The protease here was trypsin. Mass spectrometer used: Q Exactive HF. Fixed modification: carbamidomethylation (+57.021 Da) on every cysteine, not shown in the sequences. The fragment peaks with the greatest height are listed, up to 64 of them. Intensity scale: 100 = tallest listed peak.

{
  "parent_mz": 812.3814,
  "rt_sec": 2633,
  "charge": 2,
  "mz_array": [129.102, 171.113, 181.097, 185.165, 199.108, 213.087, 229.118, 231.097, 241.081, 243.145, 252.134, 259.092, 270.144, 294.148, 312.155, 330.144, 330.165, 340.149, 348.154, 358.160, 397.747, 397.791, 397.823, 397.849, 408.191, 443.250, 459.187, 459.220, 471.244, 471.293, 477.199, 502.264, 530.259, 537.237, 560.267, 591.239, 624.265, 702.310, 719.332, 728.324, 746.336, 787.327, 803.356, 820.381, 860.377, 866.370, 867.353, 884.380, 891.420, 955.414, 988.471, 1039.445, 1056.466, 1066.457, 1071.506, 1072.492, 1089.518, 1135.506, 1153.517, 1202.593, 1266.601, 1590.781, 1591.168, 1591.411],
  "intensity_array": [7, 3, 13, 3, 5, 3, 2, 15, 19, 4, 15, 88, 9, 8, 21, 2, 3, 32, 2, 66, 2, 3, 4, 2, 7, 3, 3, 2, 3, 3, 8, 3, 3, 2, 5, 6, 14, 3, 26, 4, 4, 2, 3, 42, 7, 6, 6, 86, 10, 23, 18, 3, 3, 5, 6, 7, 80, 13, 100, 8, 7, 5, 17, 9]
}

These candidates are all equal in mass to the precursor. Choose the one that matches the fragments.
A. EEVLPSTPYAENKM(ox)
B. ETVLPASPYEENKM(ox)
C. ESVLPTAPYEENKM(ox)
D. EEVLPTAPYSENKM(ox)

D. Matched b and y ions: 9 for A, 6 for B, 3 for C and 13 for D.

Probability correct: 0.99
Fragment assignments: [(294.148, "y2"), (408.191, "y3"), (537.237, "y4"), (624.265, "y5"), (787.327, "y6"), (884.380, "y7"), (955.414, "y8"), (1056.466, "y9"), (1153.517, "y10"), (1266.601, "y11"), (259.092, "b2"), (358.160, "b3"), (471.244, "b4"), (560.267, "y5-CH4SO"), (820.381, "y7-CH4SO"), (866.370, "y7-H2O"), (867.353, "y7-NH3"), (891.420, "y8-CH4SO"), (1039.445, "y9-NH3"), (1089.518, "y10-CH4SO"), (1135.506, "y10-H2O"), (241.081, "b2-H2O"), (340.149, "b3-H2O"), (231.097, "a2"), (330.165, "a3"), (443.250, "a4"), (171.113, "internal PT-CO"), (181.097, "internal PT-H2O"), (199.108, "internal PT"), (229.118, "internal EV"), (243.145, "internal NK"), (252.134, "internal PTA-H2O"), (270.144, "internal PTA"), (330.144, "internal PYS-H2O"), (348.154, "internal PYS"), (459.220, "internal SENK"), (477.199, "internal PYSE"), (530.259, "internal PTAPY"), (591.239, "internal PYSEN"), (719.332, "internal PYSENK")]